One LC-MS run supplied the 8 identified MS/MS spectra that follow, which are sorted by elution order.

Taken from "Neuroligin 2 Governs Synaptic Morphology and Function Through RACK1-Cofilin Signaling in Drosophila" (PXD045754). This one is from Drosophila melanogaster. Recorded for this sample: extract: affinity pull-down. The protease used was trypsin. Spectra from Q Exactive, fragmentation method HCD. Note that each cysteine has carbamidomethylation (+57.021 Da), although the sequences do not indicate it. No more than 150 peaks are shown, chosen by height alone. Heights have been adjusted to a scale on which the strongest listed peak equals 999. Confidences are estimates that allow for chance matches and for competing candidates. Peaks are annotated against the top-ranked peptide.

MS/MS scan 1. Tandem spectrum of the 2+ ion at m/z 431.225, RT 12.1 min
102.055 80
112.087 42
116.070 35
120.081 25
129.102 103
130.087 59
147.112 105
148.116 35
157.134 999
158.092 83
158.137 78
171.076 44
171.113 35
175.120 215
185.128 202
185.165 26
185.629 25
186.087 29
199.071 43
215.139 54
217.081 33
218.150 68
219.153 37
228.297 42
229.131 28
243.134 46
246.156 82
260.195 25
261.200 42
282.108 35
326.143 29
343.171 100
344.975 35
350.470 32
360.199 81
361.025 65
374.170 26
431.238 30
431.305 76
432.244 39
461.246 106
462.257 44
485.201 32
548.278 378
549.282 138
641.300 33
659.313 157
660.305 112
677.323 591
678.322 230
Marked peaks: 102.055 = imm(E), 112.087 = imm(R-NH3), 157.134 = a2, 158.092 = y1-NH3, 158.137 = a2 13C, 175.120 = y1, 185.128 = b2, 186.087 = internal NA, 199.071 = internal ES-H2O, 215.139 = internal LE-CO, 217.081 = internal ES, 229.131 = y2-NH3, 243.134 = internal LE, 246.156 = y2, 343.171 = y3-NH3, 360.199 = y3, 461.246 = y4, 548.278 = y5, 549.282 = y5 13C, 659.313 = y6-H2O, 677.323 = y6, 678.322 = y6 13C
Match: ALESTNAR, 99%

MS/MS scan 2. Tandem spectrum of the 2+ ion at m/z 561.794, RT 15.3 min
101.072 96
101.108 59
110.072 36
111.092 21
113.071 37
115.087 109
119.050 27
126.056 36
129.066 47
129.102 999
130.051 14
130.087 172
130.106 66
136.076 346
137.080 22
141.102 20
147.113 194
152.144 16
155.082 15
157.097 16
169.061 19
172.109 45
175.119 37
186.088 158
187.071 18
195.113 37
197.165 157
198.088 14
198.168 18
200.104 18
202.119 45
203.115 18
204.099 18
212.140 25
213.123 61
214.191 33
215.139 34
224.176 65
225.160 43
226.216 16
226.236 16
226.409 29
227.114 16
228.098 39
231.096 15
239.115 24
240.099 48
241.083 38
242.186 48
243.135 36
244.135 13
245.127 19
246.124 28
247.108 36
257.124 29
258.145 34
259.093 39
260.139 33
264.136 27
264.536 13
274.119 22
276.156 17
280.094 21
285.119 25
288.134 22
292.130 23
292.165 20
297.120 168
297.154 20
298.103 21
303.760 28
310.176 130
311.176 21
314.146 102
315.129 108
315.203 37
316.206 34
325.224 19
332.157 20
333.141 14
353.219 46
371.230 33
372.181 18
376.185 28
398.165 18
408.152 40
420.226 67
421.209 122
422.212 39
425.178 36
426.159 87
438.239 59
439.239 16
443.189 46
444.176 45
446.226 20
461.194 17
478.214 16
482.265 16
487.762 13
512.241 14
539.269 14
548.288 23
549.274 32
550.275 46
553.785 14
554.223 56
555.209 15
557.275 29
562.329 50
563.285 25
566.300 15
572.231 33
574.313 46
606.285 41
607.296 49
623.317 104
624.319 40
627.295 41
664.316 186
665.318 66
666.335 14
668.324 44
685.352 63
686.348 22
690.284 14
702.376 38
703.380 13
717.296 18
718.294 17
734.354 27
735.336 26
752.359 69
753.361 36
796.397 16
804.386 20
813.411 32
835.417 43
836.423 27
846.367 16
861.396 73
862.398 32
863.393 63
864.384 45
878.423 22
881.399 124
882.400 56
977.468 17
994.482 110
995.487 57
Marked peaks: 101.072 = imm(Q), 101.108 = a1, 129.102 = y1-H2O, 130.087 = y1-NH3, 130.106 = y1-H2O 13C, 136.076 = imm(Y), 137.080 = imm(Y) 13C, 147.113 = y1, 214.191 = a2, 224.176 = b2-H2O, 225.160 = b2-NH3, 242.186 = b2, 292.165 = y2-H2O, 297.120 = internal EGQ-H2O, 310.176 = y2, 311.176 = y2 13C, 314.146 = internal GQQ, 315.129 = internal EGQ, 353.219 = b3-H2O, 371.230 = b3, 420.226 = y3-H2O, 421.209 = y3-NH3, 422.212 = y3-NH3 13C, 438.239 = y3, 439.239 = y3 13C, 443.189 = internal EGQQ, 444.176 = internal EEGQ, 482.265 = b4-H2O, 549.274 = y4-NH3, 566.300 = y4, 606.285 = y5-NH3, 623.317 = y5, 624.319 = y5 13C, 668.324 = b6-NH3, 685.352 = b6, 734.354 = y6-H2O, 735.336 = y6-NH3, 752.359 = y6, 753.361 = y6 13C, 813.411 = b7, 863.393 = y7-H2O, 864.384 = y7-NH3, 881.399 = y7, 882.400 = y7 13C, 977.468 = y8-NH3, 994.482 = y8, 995.487 = y8 13C
Match: KLEEGQQYK, 99%

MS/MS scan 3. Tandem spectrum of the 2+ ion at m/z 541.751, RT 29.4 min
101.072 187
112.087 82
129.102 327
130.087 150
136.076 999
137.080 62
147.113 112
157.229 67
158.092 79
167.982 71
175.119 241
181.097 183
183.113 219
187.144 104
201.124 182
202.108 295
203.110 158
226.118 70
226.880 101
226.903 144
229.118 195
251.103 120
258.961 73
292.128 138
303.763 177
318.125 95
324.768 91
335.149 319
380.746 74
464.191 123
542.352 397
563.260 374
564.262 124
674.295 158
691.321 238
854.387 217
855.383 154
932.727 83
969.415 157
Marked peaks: 101.072 = imm(Q), 112.087 = imm(R-NH3), 136.076 = imm(Y), 137.080 = imm(Y) 13C, 158.092 = y1-NH3, 175.119 = y1, 201.124 = a2, 229.118 = b2, 292.128 = internal YQ, 318.125 = y2-NH3, 335.149 = y2, 464.191 = y3, 563.260 = y4, 564.262 = y4 13C, 674.295 = y5-NH3, 691.321 = y5, 854.387 = y6, 855.383 = y6 13C, 969.415 = y7
Match: LDYQVECR, 99%

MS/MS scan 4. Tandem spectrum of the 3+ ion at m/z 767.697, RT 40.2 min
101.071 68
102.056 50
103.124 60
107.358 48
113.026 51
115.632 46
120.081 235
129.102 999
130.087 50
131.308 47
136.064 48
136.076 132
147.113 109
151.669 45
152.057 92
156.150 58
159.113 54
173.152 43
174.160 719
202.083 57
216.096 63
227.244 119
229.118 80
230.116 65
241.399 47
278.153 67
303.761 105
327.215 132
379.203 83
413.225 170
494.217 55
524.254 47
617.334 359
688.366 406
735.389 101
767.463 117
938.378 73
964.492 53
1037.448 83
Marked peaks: 101.071 = a2, 102.056 = imm(E), 129.102 = y1-H2O, 130.087 = y1-NH3, 147.113 = y1, 278.153 = y2, 379.203 = y3, 413.225 = b4, 735.389 = b7, 938.378 = y8, 964.492 = b9, 1037.448 = y9
Match: AGQRPPQTQNSVVEDAEDTMK, 90%

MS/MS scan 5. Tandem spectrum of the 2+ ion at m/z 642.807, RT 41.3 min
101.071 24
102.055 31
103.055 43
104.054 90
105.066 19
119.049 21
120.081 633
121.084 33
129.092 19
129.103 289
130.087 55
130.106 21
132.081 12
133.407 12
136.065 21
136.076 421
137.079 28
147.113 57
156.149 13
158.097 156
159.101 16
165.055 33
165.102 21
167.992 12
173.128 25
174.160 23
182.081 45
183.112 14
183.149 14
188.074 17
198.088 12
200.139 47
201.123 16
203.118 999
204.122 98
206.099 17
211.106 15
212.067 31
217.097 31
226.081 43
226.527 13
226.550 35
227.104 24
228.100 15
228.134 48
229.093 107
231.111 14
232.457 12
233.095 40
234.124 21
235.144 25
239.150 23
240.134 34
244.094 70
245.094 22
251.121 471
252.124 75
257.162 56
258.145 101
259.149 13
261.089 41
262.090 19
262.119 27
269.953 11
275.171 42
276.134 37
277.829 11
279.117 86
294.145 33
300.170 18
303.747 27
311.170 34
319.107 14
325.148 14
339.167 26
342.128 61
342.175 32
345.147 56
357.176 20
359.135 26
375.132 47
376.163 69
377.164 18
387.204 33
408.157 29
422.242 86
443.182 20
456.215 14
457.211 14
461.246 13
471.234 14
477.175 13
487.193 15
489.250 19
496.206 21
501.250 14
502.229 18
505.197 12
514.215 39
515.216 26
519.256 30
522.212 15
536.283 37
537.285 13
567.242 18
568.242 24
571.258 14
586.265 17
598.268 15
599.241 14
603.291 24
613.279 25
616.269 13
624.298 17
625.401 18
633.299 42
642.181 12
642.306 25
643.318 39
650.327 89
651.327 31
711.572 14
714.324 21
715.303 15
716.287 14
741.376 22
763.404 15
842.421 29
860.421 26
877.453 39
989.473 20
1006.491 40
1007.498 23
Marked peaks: 101.071 = imm(Q), 102.055 = imm(E), 104.054 = imm(M), 120.081 = imm(F), 121.084 = imm(F) 13C, 129.103 = y1-H2O, 130.087 = y1-NH3, 130.106 = y1-H2O 13C, 147.113 = y1, 251.121 = a2, 252.124 = a2 13C, 257.162 = y2-H2O, 258.145 = y2-NH3, 259.149 = y2-NH3 13C, 275.171 = y2, 279.117 = b2, 339.167 = internal ENI-H2O, 342.175 = internal NIN, 357.176 = internal ENI, 375.132 = internal MEN, 376.163 = internal NNF, 377.164 = internal NNF 13C, 408.157 = b3, 422.242 = y3, 519.256 = y4-NH3, 522.212 = b4, 536.283 = y4, 537.285 = y4 13C, 633.299 = y5-NH3, 650.327 = y5, 651.327 = y5 13C, 763.404 = y6, 860.421 = y7-NH3, 877.453 = y7, 989.473 = y8-NH3, 1006.491 = y8, 1007.498 = y8 13C
Match: FMENINNFQK, 99%

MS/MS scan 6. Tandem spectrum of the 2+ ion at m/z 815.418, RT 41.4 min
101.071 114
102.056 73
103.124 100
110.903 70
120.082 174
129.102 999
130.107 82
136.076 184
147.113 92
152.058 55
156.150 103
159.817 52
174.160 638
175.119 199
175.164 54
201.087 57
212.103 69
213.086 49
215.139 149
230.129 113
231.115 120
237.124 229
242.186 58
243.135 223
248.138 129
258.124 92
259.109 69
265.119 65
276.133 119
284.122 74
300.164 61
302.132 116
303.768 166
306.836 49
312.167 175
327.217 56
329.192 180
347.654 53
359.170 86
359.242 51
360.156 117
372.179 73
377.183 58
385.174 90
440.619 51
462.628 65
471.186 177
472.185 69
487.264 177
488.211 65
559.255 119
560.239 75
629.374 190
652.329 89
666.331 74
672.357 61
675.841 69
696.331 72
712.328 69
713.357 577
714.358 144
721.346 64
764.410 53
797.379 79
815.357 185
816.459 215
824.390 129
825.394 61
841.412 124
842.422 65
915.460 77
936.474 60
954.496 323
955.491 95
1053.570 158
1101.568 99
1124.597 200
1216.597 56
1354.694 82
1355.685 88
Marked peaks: 101.071 = a1, 102.056 = imm(E), 120.082 = imm(F), 175.119 = y1, 248.138 = a2, 258.124 = b2-H2O, 259.109 = b2-NH3, 276.133 = b2, 284.122 = internal PEG, 302.132 = internal TEA, 312.167 = y3-NH3, 329.192 = y3, 359.170 = b3-H2O, 360.156 = b3-NH3, 377.183 = b3, 385.174 = internal PEGT, 487.264 = y5, 488.211 = b4-H2O, 559.255 = b5-H2O, 560.239 = b5-NH3, 696.331 = y7-NH3, 713.357 = y7, 714.358 = y7 13C, 824.390 = y8-NH3, 825.394 = y8-NH3 13C, 841.412 = y8, 842.422 = y8 13C, 936.474 = y9-H2O, 954.496 = y9, 955.491 = y9 13C, 1053.570 = y10, 1124.597 = y11, 1354.694 = y13
Match: QFTEAVLQPEGTPGR, 99%

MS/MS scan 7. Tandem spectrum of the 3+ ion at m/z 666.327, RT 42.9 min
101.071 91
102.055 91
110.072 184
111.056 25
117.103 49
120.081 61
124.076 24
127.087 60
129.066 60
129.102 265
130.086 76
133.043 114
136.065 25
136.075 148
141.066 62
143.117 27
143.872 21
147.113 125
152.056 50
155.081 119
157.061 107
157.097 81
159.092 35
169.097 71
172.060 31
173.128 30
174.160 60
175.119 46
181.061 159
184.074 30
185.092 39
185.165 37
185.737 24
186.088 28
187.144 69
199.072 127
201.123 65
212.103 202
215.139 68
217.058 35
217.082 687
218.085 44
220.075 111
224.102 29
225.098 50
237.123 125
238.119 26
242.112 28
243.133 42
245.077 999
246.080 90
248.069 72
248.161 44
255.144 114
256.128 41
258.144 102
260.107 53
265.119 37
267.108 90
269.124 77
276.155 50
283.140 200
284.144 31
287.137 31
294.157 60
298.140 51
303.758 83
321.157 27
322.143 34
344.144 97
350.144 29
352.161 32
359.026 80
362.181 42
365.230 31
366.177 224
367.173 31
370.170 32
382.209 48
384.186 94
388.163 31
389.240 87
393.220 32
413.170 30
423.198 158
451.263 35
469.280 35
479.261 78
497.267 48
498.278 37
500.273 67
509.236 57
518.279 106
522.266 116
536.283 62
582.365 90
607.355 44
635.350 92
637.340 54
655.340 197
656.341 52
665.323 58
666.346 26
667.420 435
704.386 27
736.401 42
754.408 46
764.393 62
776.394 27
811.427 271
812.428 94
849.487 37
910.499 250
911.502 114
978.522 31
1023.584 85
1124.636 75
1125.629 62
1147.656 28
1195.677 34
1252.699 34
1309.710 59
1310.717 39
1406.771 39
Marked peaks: 101.071 = internal GA-CO, 102.055 = imm(E), 110.072 = imm(H), 127.087 = internal PG-CO, 129.066 = internal GA, 129.102 = y1-H2O, 130.086 = y1-NH3, 133.043 = imm(C(cam)), 147.113 = y1, 155.081 = internal PG, 157.097 = internal VG, 185.092 = internal SP, 186.088 = internal GGA, 187.144 = internal TI-CO, 212.103 = internal PGG, 215.139 = internal TI, 217.082 = a2, 218.085 = a2 13C, 220.075 = internal CS-CO, 224.102 = internal SPG-H2O, 242.112 = internal SPG, 243.133 = internal EL, 245.077 = b2, 246.080 = b2 13C, 248.069 = internal CS, 258.144 = y2-H2O, 260.107 = internal VC, 267.108 = internal HE, 276.155 = y2, 283.140 = internal PGGA, 284.144 = internal PGGA 13C, 287.137 = internal GGAT, 294.157 = internal GVH, 344.144 = b3, 366.177 = internal VHE, 384.186 = internal PGGAT, 389.240 = y3, 423.198 = internal GVHE, 479.261 = internal VHEL, 500.273 = y4-H2O, 509.236 = internal HELE, 518.279 = y4, 655.340 = y5, 656.341 = y5 13C, 736.401 = y6-H2O, 754.408 = y6, 811.427 = y7, 812.428 = y7 13C, 910.499 = y8, 911.502 = y8 13C, 1023.584 = y9, 1124.636 = y10, 1195.677 = y11, 1252.699 = y12, 1309.710 = y13, 1310.717 = y13 13C, 1406.771 = y14
Match: DEVCSPGGATIVGVHELEK, 99%

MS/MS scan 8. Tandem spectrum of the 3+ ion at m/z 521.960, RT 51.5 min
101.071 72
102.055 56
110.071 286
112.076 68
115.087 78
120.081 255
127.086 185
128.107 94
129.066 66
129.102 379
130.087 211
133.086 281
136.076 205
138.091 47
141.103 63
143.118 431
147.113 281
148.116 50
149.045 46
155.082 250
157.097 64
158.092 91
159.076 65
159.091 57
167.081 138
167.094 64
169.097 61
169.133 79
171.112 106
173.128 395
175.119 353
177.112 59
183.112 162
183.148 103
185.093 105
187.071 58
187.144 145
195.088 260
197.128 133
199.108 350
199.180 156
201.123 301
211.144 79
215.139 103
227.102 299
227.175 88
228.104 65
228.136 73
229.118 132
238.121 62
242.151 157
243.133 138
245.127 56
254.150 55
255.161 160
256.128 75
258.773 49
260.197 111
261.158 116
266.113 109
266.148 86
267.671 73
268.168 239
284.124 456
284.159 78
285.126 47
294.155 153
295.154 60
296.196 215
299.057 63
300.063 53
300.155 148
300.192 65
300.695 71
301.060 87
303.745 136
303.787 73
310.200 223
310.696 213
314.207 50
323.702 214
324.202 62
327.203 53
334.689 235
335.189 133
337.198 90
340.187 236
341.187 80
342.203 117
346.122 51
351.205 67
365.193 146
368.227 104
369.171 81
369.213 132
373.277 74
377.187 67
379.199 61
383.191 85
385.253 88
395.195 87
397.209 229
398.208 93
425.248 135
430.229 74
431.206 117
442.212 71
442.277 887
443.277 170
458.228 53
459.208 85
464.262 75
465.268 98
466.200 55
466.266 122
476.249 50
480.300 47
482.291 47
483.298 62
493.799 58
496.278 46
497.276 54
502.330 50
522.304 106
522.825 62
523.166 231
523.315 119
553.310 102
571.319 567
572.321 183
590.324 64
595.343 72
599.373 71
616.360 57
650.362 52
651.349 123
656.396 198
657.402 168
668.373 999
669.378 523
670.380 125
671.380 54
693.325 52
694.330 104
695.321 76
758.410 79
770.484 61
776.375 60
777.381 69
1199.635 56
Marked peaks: 102.055 = imm(E), 158.092 = y1-NH3, 173.128 = a2, 175.119 = y1, 183.112 = b2-H2O, 201.123 = b2, 256.128 = internal APS, 266.148 = internal PSV-H2O, 268.168 = internal GPL, 284.124 = internal DAP, 284.159 = internal PSV, 285.126 = internal DAP 13C, 296.196 = b3-H2O, 300.155 = internal LDA, 314.207 = b3, 334.689 = y6++, 335.189 = y6++ 13C, 342.203 = internal ILD, 368.227 = y3-NH3, 383.191 = internal VPEG, 385.253 = y3, 397.209 = internal LDAP, 398.208 = internal LDAP 13C, 425.248 = y4-NH3, 442.277 = y4, 443.277 = y4 13C, 553.310 = y5-H2O, 571.319 = y5, 572.321 = y5 13C, 595.343 = b6-H2O, 650.362 = y6-H2O, 651.349 = y6-NH3, 668.373 = y6, 669.378 = y6 13C, 670.380 = y6 13C2, 671.380 = y6 13C3
Match: VTILDAPSVPEGPLR, 90%
Probable second peptide in the scan: AVGHVNDTLGPELIK [z=3] - 147.113 = y1, 171.112 = b2, 228.136 = b3, 260.197 = y2, 365.193 = b4, 464.262 = b5, 599.373 = y5, 656.396 = y6